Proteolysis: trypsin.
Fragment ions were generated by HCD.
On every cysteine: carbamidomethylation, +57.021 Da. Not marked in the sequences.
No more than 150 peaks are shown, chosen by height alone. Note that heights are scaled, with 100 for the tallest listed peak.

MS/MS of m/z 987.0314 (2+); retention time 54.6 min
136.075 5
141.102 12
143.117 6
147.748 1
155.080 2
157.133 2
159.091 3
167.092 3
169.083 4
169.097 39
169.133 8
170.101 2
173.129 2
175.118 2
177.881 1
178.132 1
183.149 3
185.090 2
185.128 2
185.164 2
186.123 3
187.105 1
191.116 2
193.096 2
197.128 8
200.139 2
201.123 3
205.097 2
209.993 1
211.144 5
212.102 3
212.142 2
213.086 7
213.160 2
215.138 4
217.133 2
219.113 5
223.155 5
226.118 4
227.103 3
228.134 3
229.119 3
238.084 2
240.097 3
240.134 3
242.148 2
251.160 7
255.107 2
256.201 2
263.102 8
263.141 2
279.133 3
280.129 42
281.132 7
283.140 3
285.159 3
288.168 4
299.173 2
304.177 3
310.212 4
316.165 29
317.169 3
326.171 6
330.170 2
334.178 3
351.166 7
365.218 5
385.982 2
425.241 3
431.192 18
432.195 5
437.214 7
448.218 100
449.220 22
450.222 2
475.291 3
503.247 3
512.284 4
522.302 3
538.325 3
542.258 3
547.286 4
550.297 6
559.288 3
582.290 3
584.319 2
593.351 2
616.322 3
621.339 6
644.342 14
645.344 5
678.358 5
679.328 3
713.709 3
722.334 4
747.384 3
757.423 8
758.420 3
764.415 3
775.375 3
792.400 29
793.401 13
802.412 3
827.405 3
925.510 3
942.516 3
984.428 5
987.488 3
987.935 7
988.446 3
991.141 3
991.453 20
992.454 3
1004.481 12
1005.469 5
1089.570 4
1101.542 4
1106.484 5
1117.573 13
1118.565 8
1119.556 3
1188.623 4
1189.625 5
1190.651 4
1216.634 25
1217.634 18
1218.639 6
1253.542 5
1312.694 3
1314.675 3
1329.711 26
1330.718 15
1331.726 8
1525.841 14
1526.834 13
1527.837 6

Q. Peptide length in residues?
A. 19 residues in total.

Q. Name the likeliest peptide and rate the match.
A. HIADLAGNPDLVLPVPAFN
Est. probability: 99%

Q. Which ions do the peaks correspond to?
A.
| m/z | ion |
|---|---|
| 280.129 | y2 |
| 351.166 | y3 |
| 448.218 | y4 |
| 547.286 | y5 |
| 644.342 | y6 |
| 757.423 | y7 |
| 437.214 | b4 |
| 550.297 | b5 |
| 621.339 | b6 |
| 678.358 | b7 |
| 792.400 | b8 |
| 1004.481 | b10 |
| 1117.573 | b11 |
| 559.288 | b11++ |
| 1216.634 | b12 |
| 1329.711 | b13 |
| 1525.841 | b15 |
| 263.102 | y2-NH3 |
| 431.192 | y4-NH3 |
| 304.177 | b3-H2O |
| 775.375 | b8-NH3 |
| 1312.694 | b13-NH3 |
| 223.155 | a2 |
| 522.302 | a5 |
| 1089.570 | a11 |
| 141.102 | int PA-CO |
| 157.133 | int IA-CO |
| 169.097 | int PA |
| 169.133 | int PV-CO |
| 183.149 | int LP-CO |
| 185.090 | int PD-CO |
| 185.128 | int IA |
| 185.164 | int LV-CO |
| 191.116 | int AF-CO |
| 197.128 | int PV |
| 201.123 | int DL-CO |
| 211.144 | int LP |
| 212.102 | int NP |
| 213.086 | int PD |
| 213.160 | int LV |
| 219.113 | int AF |
| 229.119 | int DL |
| 242.148 | int LAG |
| 310.212 | int VLP |
| 316.165 | int PAF |
| 326.171 | int PDL |
| 365.218 | int PVPA |
| 425.241 | int PDLV |
| 512.284 | int PVPAF |
| 538.325 | int PDLVL |
| 170.101 | int PA isotope |
| 281.132 | y2 isotope |
| 317.169 | int PAF isotope |
| 432.195 | y4-NH3 isotope |
| 449.220 | y4 isotope |
| 450.222 | y4 2nd isotope |
| 645.344 | y6 isotope |
| 758.420 | y7 isotope |
| 793.401 | b8 isotope |
| 1217.634 | b12 isotope |
| 1218.639 | b12 2nd isotope |
| 1330.718 | b13 isotope |
| 1331.726 | b13 2nd isotope |
| 1526.834 | b15 isotope |
| 1527.837 | b15 2nd isotope |

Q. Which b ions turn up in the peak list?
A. b4, b5, b6, b7, b8, b10, b11, b12, b13 and b15.

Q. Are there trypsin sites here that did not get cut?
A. None were missed.

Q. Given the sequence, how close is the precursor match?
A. The calculated m/z comes out at 987.0282, for an error of +3.3 ppm.

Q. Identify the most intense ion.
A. The ion y4 accounts for m/z 448.218: the last 4 residues (PAFN), charge 1+.